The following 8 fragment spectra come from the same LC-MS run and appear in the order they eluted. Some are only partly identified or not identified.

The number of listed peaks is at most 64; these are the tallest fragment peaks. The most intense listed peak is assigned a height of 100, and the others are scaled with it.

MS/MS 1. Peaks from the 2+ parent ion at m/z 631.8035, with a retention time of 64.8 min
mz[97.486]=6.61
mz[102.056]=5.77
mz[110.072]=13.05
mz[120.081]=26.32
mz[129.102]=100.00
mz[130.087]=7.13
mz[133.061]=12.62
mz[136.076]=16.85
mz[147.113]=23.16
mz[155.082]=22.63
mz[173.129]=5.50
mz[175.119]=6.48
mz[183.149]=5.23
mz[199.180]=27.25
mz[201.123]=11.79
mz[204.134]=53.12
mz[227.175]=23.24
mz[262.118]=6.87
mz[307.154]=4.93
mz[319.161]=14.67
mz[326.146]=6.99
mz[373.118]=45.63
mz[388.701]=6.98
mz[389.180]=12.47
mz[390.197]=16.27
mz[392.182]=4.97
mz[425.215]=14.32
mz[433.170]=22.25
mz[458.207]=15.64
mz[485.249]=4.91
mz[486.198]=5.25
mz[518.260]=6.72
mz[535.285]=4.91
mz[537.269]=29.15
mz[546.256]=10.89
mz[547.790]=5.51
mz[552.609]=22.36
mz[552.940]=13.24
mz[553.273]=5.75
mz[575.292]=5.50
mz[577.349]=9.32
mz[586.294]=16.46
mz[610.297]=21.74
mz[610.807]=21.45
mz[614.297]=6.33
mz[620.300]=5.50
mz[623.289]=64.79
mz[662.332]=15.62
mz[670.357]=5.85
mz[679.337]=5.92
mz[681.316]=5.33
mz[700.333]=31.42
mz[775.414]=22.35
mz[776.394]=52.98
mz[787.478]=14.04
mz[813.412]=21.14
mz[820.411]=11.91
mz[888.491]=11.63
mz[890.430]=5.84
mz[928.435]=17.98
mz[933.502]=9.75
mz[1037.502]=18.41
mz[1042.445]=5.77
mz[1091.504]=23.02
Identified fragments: y_1 = 147.113, y_2 = 204.134, y_3 = 319.161, y_4 = 390.197, y_5 = 537.269, y_6 = 700.333, y_7 = 813.412, y_8 = 928.435, y_9 = 1091.504, y_9^2 = 546.256, y_1-H2O = 129.102, y_1-NH3 = 130.087, b_3-NH3 = 433.170, b_8-NH3 = 1042.445, parent-NH3^2 = 623.289, int. YDI = 392.182, imm(F) = 120.081, imm(Y) = 136.076
Call: (carb)-KYDIYFADGK
Estimated confidence: 99%
Next best: -
Mass error: -4.3 ppm
Explained intensity: 45%
Bond coverage: 9 of 9
Protein's organism: Homo sapiens
Observed mass: 1261.592 Da
Residues whose order the peaks leave open: none

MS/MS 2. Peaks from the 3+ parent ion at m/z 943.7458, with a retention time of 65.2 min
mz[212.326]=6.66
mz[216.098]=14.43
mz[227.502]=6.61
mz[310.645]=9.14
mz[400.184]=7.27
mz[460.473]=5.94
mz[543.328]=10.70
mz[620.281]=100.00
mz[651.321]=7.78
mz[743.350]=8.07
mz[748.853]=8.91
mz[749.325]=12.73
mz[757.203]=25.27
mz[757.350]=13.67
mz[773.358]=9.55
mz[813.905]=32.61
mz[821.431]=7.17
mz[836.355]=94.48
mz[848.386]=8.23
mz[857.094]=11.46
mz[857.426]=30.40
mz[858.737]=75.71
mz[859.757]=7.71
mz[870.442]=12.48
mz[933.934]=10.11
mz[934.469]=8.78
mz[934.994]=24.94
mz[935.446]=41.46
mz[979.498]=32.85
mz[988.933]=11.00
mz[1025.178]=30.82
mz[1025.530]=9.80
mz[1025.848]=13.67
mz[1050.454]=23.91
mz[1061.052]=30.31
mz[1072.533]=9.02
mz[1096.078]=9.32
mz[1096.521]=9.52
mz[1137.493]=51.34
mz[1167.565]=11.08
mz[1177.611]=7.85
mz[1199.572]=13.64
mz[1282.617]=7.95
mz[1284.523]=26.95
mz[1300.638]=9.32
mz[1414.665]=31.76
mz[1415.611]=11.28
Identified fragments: y_5 = 620.281, y_5^2 = 310.645, y_6 = 749.325, y_7 = 836.355, y_9 = 1050.454, y_10 = 1137.493, y_11 = 1284.523, b_5 = 543.328, b_9 = 979.498, b_11 = 1199.572, b_12 = 1300.638, b_13 = 1414.665, b_14^2 = 773.358, b_12-H2O = 1282.617, b_18-NH3^2 = 988.933, int. TN = 216.098
Call: VRTSVSDFSGYTNMM(ox)SDVSEPC(cam)STR
Estimated confidence: 90%
Next best: -
Mass error: +3.7 ppm
Explained intensity: 48%
Bond coverage: 11 of 24
Protein's organism: Homo sapiens
Observed mass: 2828.216 Da
Residues whose order the peaks leave open: V1-V5, S6-S9, G10-Y11, D17-V18, P21-R25

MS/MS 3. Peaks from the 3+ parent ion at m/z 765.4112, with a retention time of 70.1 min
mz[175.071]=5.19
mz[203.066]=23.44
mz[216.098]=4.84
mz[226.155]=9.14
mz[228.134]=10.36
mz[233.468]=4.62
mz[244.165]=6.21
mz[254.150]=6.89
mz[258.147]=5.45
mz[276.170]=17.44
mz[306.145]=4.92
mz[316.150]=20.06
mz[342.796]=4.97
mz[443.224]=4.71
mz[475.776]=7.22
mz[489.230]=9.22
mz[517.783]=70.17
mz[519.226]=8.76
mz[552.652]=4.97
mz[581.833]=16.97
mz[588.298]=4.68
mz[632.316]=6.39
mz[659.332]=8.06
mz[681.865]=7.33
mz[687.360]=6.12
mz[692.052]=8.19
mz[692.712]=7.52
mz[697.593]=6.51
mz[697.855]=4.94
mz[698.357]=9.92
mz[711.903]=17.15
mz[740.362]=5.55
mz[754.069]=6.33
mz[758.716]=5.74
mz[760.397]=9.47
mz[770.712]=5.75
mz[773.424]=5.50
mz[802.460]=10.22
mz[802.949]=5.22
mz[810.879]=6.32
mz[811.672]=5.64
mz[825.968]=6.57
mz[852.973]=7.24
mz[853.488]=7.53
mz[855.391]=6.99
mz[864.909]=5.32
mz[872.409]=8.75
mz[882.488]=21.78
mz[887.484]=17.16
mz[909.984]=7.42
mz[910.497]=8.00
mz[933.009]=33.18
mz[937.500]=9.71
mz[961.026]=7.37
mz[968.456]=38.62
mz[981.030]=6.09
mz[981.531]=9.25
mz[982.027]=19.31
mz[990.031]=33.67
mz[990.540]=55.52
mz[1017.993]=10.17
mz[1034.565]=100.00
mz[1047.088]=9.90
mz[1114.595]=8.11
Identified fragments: y_8 = 937.500, y_9 = 1034.565, y_9^2 = 517.783, y_10^2 = 581.833, y_12^2 = 711.903, y_15^2 = 882.488, y_16^2 = 933.009, y_17^2 = 990.031, b_2 = 203.066, b_3 = 316.150, b_8 = 872.409, y_2-NH3 = 258.147, y_17-H2O^2 = 981.030, y_17-NH3^2 = 981.531, b_8-NH3 = 855.391, b_9-NH3 = 968.456, a_2 = 175.071, int. NT = 216.098, int. KP = 226.155, int. LN = 228.134, int. FK = 276.170, int. LNTN = 443.224, y_17-NH3^2+i = 982.027, y_17^2+i = 990.540
Call: SDLNTNNLLFKPPVESHIQK
Estimated confidence: 90%
Next best: -
Mass error: +2.2 ppm
Explained intensity: 66%
Bond coverage: 8 of 19
Protein's organism: Homo sapiens
Observed mass: 2293.212 Da
Residues whose order the peaks leave open: S1-D2, N6-L8, L9-F10, P13-K20

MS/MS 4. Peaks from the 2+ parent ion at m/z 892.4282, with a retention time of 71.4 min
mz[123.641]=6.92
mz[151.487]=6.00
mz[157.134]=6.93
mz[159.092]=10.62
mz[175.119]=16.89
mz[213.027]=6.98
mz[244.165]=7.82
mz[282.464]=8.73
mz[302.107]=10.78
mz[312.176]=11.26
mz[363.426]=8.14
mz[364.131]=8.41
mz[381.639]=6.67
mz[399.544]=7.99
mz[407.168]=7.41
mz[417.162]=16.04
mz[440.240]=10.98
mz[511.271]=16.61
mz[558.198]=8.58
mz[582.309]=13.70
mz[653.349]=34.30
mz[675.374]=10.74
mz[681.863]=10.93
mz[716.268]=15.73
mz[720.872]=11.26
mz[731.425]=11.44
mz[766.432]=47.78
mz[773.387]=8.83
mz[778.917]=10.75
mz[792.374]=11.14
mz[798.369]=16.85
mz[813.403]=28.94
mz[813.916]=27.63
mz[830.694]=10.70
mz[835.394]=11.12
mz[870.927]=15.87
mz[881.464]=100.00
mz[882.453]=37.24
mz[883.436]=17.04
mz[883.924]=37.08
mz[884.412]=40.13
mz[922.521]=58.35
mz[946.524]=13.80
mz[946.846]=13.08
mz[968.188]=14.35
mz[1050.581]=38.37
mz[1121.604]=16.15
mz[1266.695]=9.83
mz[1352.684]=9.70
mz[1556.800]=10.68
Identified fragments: y_1 = 175.119, y_2 = 312.176, y_3 = 440.240, y_4 = 511.271, y_5 = 582.309, y_6 = 653.349, y_7 = 766.432, y_9 = 922.521, y_10 = 1050.581, y_11 = 1121.604, y_14 = 1352.684, y_16^2 = 813.403, b_5-H2O = 558.198, b_7-H2O = 716.268, parent-H2O^2 = 883.436, parent-NH3^2 = 883.924, imm(W) = 159.092
Call: (carb)-DWSSGSAQGVIAAAQHR
Estimated confidence: 99%
Next best: -
Mass error: +1.2 ppm
Explained intensity: 44%
Bond coverage: 12 of 16
Protein's organism: Homo sapiens
Observed mass: 1782.842 Da
Residues whose order the peaks leave open: W2-S3, S4-S6, G9-V10

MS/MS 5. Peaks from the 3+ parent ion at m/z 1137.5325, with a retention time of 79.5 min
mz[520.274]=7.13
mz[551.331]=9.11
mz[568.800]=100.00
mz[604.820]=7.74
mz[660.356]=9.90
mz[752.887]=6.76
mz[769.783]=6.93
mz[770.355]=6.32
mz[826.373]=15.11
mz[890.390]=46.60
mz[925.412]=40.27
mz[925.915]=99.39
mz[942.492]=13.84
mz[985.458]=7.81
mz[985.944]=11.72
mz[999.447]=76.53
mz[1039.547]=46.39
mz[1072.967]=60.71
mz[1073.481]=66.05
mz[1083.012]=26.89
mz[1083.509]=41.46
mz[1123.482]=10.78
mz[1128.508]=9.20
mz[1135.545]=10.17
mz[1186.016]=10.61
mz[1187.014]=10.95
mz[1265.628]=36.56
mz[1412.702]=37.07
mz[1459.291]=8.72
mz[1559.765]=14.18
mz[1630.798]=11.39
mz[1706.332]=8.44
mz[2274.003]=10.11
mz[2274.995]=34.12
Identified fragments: y_6 = 660.356, y_9 = 942.492, y_10 = 1039.547, y_10^2 = 520.274, y_11^2 = 568.800, y_12 = 1265.628, y_13 = 1412.702, y_14 = 1559.765, y_15 = 1630.798, y_19^2 = 1073.481, y_20 = 2274.995, b_8 = 925.412, b_10 = 1135.545, b_15^2 = 890.390, b_16^2 = 925.915, b_17^2 = 999.447, b_18^2 = 1072.967, b_19 = 2274.003, b_20^2 = 1186.016, b_19-H2O^2 = 1128.508
Call: RTAHNDTEPIEEEQEAFFEPPPGQGEDVLK as its M+1 isotope
Estimated confidence: 90%
Next best: -
Explained intensity: 81%
Bond coverage: 11 of 29
Protein's organism: Homo sapiens
Observed mass: 3409.576 Da (M+1 peak)
Residues whose order the peaks leave open: R1-E8, P9-I10, E12-E15, P22-Q24, G25-K30

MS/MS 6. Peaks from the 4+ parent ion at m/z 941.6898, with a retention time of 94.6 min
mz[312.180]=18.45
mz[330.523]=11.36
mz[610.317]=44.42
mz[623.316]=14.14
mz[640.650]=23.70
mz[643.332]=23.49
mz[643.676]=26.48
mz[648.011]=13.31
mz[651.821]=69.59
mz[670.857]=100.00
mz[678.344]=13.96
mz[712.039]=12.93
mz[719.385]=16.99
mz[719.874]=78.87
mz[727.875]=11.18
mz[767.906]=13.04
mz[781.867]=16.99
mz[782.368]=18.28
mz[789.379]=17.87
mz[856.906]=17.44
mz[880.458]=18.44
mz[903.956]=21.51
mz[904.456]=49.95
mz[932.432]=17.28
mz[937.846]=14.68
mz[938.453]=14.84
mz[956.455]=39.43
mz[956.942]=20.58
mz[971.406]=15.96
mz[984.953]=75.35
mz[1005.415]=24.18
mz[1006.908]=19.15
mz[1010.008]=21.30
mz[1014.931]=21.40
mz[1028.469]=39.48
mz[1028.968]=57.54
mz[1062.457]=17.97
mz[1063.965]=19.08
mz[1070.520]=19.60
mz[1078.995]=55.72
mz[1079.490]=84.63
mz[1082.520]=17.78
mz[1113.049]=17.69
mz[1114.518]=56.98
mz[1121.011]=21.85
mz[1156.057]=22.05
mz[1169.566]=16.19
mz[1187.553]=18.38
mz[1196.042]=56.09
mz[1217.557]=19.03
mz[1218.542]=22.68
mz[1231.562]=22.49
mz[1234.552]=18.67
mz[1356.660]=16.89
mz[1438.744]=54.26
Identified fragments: y_18^2 = 984.953, y_19^2 = 1028.469, y_20^2 = 1078.995, y_21^2 = 1114.518, y_22^2 = 1196.042, y_23^2 = 1231.562, b_7 = 789.379, y_6-H2O = 678.344, y_21-CH4SO^2 = 1082.520, b_13-NH3 = 1356.660, y_19^2+i = 1028.968, y_20^2+i = 1079.490
Call: TLSMENIQSLNAAYATSGPM(ox)YLSDHEGVASTTYPK
Estimated confidence: 60%
Next best: -
Observed mass: 3762.730 Da

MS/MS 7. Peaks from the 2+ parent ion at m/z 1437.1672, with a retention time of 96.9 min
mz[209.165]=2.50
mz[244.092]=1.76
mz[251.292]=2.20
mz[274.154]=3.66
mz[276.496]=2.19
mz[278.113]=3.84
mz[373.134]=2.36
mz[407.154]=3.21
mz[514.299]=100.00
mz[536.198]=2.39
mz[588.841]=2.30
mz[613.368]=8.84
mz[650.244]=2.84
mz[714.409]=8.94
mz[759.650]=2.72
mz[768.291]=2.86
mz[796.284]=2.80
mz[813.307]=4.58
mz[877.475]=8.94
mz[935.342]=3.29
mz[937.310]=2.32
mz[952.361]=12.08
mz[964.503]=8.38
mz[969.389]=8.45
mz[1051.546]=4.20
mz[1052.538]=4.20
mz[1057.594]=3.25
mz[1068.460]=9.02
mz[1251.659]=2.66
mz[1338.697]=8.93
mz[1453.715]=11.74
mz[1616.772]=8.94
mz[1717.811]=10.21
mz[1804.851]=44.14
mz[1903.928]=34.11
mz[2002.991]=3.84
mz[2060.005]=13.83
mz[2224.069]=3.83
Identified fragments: y_4 = 514.299, y_5 = 613.368, y_6 = 714.409, y_7 = 877.475, y_8 = 964.503, y_9 = 1051.546, y_11 = 1251.659, y_12 = 1338.697, y_13 = 1453.715, y_14 = 1616.772, y_15 = 1717.811, y_16 = 1804.851, y_17 = 1903.928, y_18 = 2002.991, y_19 = 2060.005, b_2 = 278.113, b_3 = 407.154, b_4 = 536.198, b_5 = 650.244, b_6 = 813.307, b_8 = 969.389, b_9 = 1068.460, b_6-NH3 = 796.284, b_8-NH3 = 952.361, int. NE = 244.092, int. NEE = 373.134
Call: YNEENYGVVSTYDSSLSSYTVPLER as its M+1 isotope
Estimated confidence: 90%
Next best: -
Explained intensity: 90%
Bond coverage: 19 of 24
Protein's organism: Homo sapiens
Observed mass: 2872.320 Da (M+1 peak)
Residues whose order the peaks leave open: Y1-N2, S15-L16, P22-R25

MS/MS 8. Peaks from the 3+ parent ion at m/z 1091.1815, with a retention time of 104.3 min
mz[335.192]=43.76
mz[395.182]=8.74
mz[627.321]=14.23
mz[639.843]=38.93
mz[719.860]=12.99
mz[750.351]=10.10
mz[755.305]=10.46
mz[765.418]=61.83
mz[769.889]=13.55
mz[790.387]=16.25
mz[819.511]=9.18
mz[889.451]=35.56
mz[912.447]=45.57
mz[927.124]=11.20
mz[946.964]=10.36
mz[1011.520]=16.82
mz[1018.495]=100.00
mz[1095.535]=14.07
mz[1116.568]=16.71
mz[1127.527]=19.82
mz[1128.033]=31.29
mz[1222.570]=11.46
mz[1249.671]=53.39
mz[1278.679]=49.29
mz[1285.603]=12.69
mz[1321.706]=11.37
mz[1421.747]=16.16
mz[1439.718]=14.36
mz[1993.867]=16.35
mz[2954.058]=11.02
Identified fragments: y_3 = 335.192, y_7 = 765.418, y_8 = 912.447, y_9 = 1011.520, y_12 = 1278.679, y_12^2 = 639.843, y_13^2 = 719.860, y_20^2 = 1127.527, b_5 = 627.321, b_6 = 790.387, b_7 = 889.451, b_8 = 1018.495, b_16 = 1993.867, b_3-H2O = 395.182, y_20^2+i = 1128.033
Call: HFQTLYVEPGLC(cam)LC(cam)DC(cam)PGLVM(ox)PSFVSTK
Estimated confidence: 90%
Next best: -
Mass error: +0.1 ppm
Explained intensity: 69%
Bond coverage: 10 of 27
Protein's organism: Homo sapiens
Observed mass: 3270.523 Da
Residues whose order the peaks leave open: H1-L5, P9-D15, P17-L19, P22-V25, S26-K28

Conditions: The analysed material came from Homo sapiens. Sample details: strain: U2OS; extract: His10-SUMO-2 conjugate purification (denaturing). Digested with trypsin. MS2 fragmentation method: HCD.